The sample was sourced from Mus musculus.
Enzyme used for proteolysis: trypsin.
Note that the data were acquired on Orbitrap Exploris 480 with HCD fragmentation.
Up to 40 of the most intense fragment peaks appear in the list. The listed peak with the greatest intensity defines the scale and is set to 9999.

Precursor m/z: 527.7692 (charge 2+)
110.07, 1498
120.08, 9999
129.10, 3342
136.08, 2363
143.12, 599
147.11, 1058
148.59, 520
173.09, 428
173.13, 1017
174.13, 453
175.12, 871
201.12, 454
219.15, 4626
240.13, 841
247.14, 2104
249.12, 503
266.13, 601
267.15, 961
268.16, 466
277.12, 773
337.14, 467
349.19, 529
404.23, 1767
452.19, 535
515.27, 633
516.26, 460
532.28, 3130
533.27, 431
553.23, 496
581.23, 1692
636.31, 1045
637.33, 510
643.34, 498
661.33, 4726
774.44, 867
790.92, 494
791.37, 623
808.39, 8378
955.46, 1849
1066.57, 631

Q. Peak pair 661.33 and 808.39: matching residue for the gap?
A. Taking the difference yields 147.06, in agreement with phenylalanine (F), residue mass 147.07.

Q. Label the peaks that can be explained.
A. {"y1 +R": 175.12, "y4 +GAT": 404.23, "y5 +Q": 532.28, "y6 +E": 661.33, "y7 +F": 808.39, "y8 +F": 955.46, "b2 +VF": 247.14, "y7-NH3": 791.37, "a2": 219.15, "int(AT)": 173.09, "int(FE-CO)": 249.12, "int(FE)": 277.12, "immonium F": 120.08}

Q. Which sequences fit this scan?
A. VFFEQGATR
Conf.: 99%